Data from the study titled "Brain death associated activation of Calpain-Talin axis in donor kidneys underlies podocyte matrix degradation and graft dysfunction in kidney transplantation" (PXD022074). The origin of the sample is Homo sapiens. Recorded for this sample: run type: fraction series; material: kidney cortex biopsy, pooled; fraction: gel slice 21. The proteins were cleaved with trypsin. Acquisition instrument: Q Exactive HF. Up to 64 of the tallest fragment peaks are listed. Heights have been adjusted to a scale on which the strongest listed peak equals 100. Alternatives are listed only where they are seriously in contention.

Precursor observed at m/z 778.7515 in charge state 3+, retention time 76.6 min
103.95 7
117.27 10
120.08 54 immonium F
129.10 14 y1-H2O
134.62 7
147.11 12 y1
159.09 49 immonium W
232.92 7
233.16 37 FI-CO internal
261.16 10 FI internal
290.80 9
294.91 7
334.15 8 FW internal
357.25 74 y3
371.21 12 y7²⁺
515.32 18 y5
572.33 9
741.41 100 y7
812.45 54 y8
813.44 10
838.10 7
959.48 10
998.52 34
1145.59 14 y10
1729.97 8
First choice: ESKKEDLVFIFWAPESAPLK, probability 90%
Modifications: none
Mass error: +0.8 ppm
Explained intensity: 78%
Order not fixed by the main ion series: E1-I10, F11-W12, P14-E15, S16-A17, P18-L19